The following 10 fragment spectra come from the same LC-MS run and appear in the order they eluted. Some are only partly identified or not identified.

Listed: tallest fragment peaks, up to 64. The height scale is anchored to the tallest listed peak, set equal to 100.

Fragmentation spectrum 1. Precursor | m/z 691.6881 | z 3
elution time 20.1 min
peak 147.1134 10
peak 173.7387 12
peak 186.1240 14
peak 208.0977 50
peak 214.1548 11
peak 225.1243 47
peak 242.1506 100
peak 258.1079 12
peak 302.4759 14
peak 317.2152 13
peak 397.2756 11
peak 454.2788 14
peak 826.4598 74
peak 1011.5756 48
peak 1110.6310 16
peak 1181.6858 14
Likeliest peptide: LQETGDM(+15.99)TAVGKPFQHAVK
Conf.: very likely, 90%
Matched peaks: 147.1134 (y1) | 186.1240 (internal GK) | 214.1548 (a2) | 225.1243 (b2-NH3) | 242.1506 (b2) | 258.1079 (internal QE) | 454.2788 (y4) | 826.4598 (y7) | 1011.5756 (y9) | 1181.6858 (y11)

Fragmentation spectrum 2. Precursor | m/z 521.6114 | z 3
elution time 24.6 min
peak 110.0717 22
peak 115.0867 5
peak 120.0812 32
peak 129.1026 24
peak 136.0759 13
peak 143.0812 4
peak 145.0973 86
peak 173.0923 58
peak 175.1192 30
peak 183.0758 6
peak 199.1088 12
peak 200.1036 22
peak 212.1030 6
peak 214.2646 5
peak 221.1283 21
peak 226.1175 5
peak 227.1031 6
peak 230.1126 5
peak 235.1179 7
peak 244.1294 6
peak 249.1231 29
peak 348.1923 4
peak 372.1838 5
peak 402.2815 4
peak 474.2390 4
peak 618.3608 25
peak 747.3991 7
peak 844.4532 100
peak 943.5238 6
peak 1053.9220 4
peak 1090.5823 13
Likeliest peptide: TAAQTFVPESEVKR
Conf.: near certain, 99%
Matched peaks: 115.0867 (internal AA-CO) | 120.0812 (F immonium) | 143.0812 (internal AA) | 145.0973 (a2) | 173.0923 (b2) | 175.1192 (y1) | 199.1088 (internal PE-CO) | 200.1036 (internal AQ) | 212.1030 (internal QT-H2O) | 221.1283 (internal TF-CO) | 226.1175 (b3-H2O) | 227.1031 (internal PE) | 230.1126 (internal QT) | 244.1294 (b3) | 249.1231 (internal TF) | 348.1923 (internal TFV) | 372.1838 (b4) | 402.2815 (y3) | 618.3608 (y5) | 747.3991 (y6) | 844.4532 (y7) | 943.5238 (y8) | 1090.5823 (y9)

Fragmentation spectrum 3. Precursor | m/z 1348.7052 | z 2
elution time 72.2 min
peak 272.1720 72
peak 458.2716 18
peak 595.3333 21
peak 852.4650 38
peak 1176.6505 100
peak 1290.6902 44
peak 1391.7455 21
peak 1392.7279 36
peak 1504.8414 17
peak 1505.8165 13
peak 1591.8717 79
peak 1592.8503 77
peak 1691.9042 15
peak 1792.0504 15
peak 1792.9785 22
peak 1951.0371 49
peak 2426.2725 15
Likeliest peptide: LTAADFQGTTVSLTNPGGIGTVHSVPR
Conf.: very likely, 90%
Matched peaks: 272.1720 (y2) | 458.2716 (y4) | 595.3333 (y5) | 852.4650 (y8) | 1176.6505 (y12) | 1290.6902 (y13) | 1391.7455 (y14) | 1504.8414 (y15) | 1591.8717 (y16)

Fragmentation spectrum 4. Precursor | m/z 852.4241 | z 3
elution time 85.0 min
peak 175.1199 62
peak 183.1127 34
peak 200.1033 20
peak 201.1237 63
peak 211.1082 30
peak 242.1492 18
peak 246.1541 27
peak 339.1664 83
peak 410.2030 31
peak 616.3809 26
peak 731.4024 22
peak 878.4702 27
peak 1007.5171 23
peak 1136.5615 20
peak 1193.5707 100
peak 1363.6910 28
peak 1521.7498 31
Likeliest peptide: EVQAM(+15.99)IQAFGTGIGEEFDIEKAR
Conf.: very likely, 90%
Matched peaks: 175.1199 (y1) | 200.1033 (internal QA) | 201.1237 (a2) | 211.1082 (b2-H2O) | 242.1492 (internal IQ) | 246.1541 (y2) | 339.1664 (b3-H2O) | 410.2030 (b4-H2O) | 616.3809 (y5) | 731.4024 (y6) | 878.4702 (y7) | 1007.5171 (y8) | 1136.5615 (y9) | 1193.5707 (y10) | 1363.6910 (y12) | 1521.7498 (y14)

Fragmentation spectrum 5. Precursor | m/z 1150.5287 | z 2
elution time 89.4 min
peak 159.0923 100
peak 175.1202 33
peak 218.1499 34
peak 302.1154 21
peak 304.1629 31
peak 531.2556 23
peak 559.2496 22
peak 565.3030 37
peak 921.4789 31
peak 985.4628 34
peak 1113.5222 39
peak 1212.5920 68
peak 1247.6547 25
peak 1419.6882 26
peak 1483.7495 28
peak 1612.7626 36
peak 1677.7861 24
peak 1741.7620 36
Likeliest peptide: WDSGIEEGDVVQSAFDSM(+15.99)IAK
Conf.: very likely, 90%
Matched peaks: 159.0923 (W immonium) | 218.1499 (y2) | 302.1154 (b2) | 531.2556 (a5) | 559.2496 (b5) | 565.3030 (y5) | 985.4628 (y9) | 1113.5222 (y10) | 1212.5920 (y11) | 1247.6547 (y12-CH4SO) | 1612.7626 (y15) | 1677.7861 (y16-CH4SO)

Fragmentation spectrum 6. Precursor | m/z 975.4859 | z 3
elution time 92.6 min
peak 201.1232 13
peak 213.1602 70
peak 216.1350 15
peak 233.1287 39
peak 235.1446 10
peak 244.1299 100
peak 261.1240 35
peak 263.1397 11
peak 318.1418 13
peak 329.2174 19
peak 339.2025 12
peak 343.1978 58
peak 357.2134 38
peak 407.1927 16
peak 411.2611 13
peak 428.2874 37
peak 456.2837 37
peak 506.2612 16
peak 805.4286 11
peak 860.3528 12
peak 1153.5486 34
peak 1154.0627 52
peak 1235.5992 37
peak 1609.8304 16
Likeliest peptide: VLSGVYPYGTYDGEILLYGEEQRFR
Conf.: toss-up, 60%
Matched peaks: 213.1602 (b2) | 244.1299 (internal SGV) | 329.2174 (a4) | 339.2025 (b4-H2O) | 357.2134 (b4) | 407.1927 (internal SGVY) | 428.2874 (a5) | 456.2837 (b5) | 805.4286 (y13++) | 1153.5486 (y19++) | 1609.8304 (y13)

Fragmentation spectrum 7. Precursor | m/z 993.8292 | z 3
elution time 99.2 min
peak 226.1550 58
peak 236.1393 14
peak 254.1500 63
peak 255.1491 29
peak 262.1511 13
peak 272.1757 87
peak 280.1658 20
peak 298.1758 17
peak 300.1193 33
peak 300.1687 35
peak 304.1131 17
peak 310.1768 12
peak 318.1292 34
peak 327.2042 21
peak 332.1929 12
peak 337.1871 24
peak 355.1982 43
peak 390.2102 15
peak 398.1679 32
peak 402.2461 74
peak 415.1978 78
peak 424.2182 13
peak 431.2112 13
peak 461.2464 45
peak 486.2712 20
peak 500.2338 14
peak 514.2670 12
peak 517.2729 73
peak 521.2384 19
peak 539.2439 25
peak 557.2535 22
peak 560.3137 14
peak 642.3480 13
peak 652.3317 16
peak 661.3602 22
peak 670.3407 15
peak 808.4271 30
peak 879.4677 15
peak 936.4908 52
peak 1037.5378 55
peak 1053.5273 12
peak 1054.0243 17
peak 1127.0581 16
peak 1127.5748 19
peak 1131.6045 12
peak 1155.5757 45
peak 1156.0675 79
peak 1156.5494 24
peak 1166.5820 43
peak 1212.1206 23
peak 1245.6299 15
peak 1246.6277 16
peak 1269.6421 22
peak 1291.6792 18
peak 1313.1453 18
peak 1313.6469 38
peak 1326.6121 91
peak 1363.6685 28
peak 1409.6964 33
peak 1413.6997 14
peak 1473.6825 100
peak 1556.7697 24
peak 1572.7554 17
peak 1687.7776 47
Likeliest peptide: GPVTSDLGFEEAGVTLDRGFVTVDDNLR
Conf.: very likely, 90%
Matched peaks: 226.1550 (a3) | 236.1393 (b3-H2O) | 254.1500 (b3) | 280.1658 (internal PVT-H2O) | 298.1758 (internal PVT) | 304.1131 (internal TSD) | 327.2042 (a4) | 337.1871 (b4-H2O) | 355.1982 (b4) | 402.2461 (y3) | 424.2182 (b5-H2O) | 486.2712 (internal TLDR) | 500.2338 (internal PVTSD) | 517.2729 (y4) | 539.2439 (b6-H2O) | 557.2535 (b6) | 642.3480 (a7) | 652.3317 (b7-H2O) | 670.3407 (b7) | 1053.5273 (y19++) | 1054.0243 (y19++ 13C) | 1127.0581 (y20++) | 1155.5757 (y21++) | 1156.0675 (y21++ 13C) | 1212.1206 (y22++) | 1291.6792 (y11) | 1313.1453 (y24++) | 1313.6469 (y24++ 13C) | 1363.6685 (y25++)
Looks chimeric with: STEIFYDADADLSLIQGK, 2+, precursor 993.49. Ions: 318.1292 (b3) | 332.1929 (y3) | 431.2112 (b4) | 1245.6299 (y12)

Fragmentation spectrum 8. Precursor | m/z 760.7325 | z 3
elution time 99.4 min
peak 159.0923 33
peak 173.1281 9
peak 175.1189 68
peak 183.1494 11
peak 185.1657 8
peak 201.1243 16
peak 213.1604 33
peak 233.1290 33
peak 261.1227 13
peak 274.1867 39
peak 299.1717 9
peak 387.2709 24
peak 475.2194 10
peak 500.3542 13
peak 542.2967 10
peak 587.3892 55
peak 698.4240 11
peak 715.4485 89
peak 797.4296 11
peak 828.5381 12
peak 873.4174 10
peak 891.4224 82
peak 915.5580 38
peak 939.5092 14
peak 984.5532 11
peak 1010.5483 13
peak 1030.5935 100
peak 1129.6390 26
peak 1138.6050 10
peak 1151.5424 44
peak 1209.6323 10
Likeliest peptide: KANIDFSDPYVDSLQSLLVR
Conf.: likely, 75%
Other contenders: KANLDFSDPYVDSLQSLLVR - long shot, 25%
The sequence fits with Ile and with Leu.
Matched peaks (first sequence): 173.1281 (internal SL-CO) | 175.1189 (y1) | 185.1657 (internal LV-CO) | 201.1243 (internal SL) | 213.1604 (internal LV) | 233.1290 (internal PY-CO) | 261.1227 (internal PY) | 274.1867 (y2) | 299.1717 (internal ANI) | 387.2709 (y3) | 475.2194 (internal DPYV) | 500.3542 (y4) | 542.2967 (b5) | 587.3892 (y5) | 698.4240 (y6-NH3) | 715.4485 (y6) | 828.5381 (y7) | 873.4174 (b8-H2O) | 891.4224 (b8) | 915.5580 (y8) | 1030.5935 (y9) | 1129.6390 (y10) | 1151.5424 (b10)

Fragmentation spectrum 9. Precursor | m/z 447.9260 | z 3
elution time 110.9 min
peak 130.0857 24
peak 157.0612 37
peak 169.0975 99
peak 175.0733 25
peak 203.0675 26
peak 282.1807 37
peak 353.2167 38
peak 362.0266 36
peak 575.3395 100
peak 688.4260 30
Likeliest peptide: SDPALAVLLDSLK
Conf.: very likely, 90%
Matched peaks: 130.0857 (y1-NH3) | 169.0975 (internal PA) | 175.0733 (a2) | 203.0675 (b2) | 282.1807 (internal PAL) | 353.2167 (internal PALA) | 575.3395 (y5) | 688.4260 (y6)

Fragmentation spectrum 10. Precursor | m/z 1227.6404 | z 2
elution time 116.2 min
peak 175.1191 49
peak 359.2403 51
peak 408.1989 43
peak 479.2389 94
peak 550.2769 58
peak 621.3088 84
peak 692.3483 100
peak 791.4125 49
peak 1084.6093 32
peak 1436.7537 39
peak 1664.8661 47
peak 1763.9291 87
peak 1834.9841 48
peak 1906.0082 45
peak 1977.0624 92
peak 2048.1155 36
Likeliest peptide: AAQHAAAAVEVTDDVLGYVVDLAR
Conf.: very likely, 90%
Matched peaks: 175.1191 (y1) | 359.2403 (y3) | 408.1989 (b4) | 479.2389 (b5) | 550.2769 (b6) | 621.3088 (b7) | 692.3483 (b8) | 791.4125 (b9)

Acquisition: The material is from Microbacterium sp. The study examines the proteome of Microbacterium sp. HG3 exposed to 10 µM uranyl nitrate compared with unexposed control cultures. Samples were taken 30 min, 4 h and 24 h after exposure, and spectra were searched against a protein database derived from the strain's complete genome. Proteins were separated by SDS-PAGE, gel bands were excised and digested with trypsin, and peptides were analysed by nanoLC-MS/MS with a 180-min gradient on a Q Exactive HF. Sample details: strain: HG3. Cleavage enzyme: trypsin. Instrument of acquisition: Q Exactive HF.